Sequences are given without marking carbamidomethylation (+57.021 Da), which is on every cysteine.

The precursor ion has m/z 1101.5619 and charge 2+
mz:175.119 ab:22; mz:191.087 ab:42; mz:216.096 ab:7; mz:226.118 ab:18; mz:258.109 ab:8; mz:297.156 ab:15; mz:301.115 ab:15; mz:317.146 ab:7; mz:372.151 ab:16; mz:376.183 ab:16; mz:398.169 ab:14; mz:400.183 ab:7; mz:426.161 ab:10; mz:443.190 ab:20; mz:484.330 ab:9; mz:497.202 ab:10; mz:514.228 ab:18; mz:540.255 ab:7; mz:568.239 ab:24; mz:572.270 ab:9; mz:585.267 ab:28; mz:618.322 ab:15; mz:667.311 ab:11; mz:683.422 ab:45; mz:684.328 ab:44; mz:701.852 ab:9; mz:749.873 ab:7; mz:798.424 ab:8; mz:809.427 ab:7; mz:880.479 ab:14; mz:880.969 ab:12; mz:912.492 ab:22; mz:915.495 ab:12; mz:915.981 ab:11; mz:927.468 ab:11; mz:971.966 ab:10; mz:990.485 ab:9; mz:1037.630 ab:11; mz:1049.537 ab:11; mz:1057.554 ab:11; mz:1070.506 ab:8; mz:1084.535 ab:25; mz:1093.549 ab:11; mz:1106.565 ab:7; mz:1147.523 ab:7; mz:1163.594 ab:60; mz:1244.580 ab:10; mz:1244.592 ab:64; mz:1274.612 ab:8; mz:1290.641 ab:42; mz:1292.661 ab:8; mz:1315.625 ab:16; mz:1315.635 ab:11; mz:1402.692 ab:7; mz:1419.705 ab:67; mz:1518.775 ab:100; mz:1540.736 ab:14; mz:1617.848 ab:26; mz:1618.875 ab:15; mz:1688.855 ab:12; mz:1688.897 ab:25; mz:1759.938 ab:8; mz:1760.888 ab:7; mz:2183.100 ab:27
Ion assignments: {"175.12": "y_1 +R", "484.33": "y_4 +PIV", "683.42": "y_7 +AAG", "912.49": "y_10 +GGD", "1049.54": "y_11 +H", "1106.57": "y_12 +G", "1163.59": "y_13 +G", "1419.71": "y_15 +QQ", "1518.78": "y_16 +V", "1617.85": "y_17 +V", "809.43": "y_17++", "1688.90": "y_18 +A", "1759.94": "y_19 +A", "880.48": "y_19++", "915.98": "y_20++ +A", "301.12": "b_3 +NDA", "372.15": "b_4 +A", "443.19": "b_5 +A", "514.23": "b_6 +A", "585.27": "b_7 +A", "684.33": "b_8 +V", "1290.64": "b_14", "1274.61": "y_14-NH3", "1402.69": "y_15-NH3", "701.85": "y_15-NH3++", "426.16": "b_5-NH3", "497.20": "b_6-NH3", "568.24": "b_7-NH3", "667.31": "b_8-NH3", "226.12": "internal-AGP", "258.11": "internal-DAA", "297.16": "internal-AAGP"}
Interpretation: NDAAAAAVVQQGGHGGDAAGPIVR - good
Mods: none
Chemical formula: C91H148N32O32
Calculated monoisotopic mass: 2201.0937 Da
Error: +7.0 ppm
Intensity explained: 62%
Bonds covered: 14 of 23
Species: Streptomyces rimosus
Order taken from the database: N1-A3, G15-D17, A18-G20, P21-V23

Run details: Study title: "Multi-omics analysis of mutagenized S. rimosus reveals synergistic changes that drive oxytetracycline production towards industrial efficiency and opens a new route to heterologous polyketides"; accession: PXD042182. The biological material was derived from Streptomyces rimosus subsp. rimosus. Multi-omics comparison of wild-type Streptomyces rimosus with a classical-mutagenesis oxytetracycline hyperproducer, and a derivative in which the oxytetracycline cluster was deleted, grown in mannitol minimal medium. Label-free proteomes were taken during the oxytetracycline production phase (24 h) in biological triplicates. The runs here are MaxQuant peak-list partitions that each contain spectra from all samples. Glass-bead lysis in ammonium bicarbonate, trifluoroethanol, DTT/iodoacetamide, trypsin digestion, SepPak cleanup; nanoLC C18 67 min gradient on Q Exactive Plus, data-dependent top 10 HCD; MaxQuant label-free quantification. The sample: material: cells. Digestion: trypsin. Fragment m/z values are singly charged equivalents where a charge could be assigned, and as recorded otherwise.